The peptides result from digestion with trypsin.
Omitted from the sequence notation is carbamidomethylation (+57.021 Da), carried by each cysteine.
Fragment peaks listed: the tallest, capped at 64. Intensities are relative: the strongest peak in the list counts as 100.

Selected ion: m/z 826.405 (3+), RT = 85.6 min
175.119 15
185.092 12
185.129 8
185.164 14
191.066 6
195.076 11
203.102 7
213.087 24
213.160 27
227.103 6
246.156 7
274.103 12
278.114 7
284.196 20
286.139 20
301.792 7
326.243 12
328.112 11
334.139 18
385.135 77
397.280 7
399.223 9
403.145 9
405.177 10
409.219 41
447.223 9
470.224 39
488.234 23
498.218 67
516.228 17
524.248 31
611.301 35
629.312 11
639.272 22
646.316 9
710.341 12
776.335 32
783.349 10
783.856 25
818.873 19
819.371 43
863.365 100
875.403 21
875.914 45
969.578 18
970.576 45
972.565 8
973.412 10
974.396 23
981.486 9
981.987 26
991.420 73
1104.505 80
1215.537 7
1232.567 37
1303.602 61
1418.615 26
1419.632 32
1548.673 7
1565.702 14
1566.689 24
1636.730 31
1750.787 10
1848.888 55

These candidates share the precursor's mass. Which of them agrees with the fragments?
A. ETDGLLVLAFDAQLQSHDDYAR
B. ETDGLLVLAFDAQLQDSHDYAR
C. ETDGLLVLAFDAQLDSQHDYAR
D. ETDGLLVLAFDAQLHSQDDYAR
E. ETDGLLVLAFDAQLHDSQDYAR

A, namely ETDGLLVLAFDAQLQSHDDYAR.

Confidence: almost certain
Explained peaks: 863.365 is y7 | 1104.505 is y9 | 385.135 is b4-H2O | 991.420 is y8 | 498.218 is b5-H2O | 1303.602 is y11 | 1848.888 is y16 | 409.219 is y3 | 1232.567 is y10 | 611.301 is b6-H2O | 776.335 is y6 | 524.248 is y4 | 1636.730 is y14 | 213.160 is int. LV | 1418.615 is y12 | 213.087 is b2-H2O | 488.234 is a5 | 974.396 is y8-NH3 | 639.272 is y5 | 875.403 is y15 2+ | 284.196 is int. GLL | 286.139 is int. DGL | 818.873 is y14 2+ | 334.139 is int. AFD | 516.228 is b5 | 175.119 is y1 | 185.164 is int. LV-CO | 1565.702 is y13 | 326.243 is int. LLV | 274.103 is int. TDG | 328.112 is b3-H2O | 629.312 is b6 | 405.177 is int. AFDA | 973.412 is y8-H2O | 783.349 is y13 2+ | 399.223 is int. DGLL | 403.145 is b4 | 447.223 is int. LAFD | 981.486 is y17 2+ | 185.129 is int. LA | 246.156 is y2 | 1215.537 is y10-NH3 | 1548.673 is y13-NH3 | 203.102 is a2 | 397.280 is int. LVLA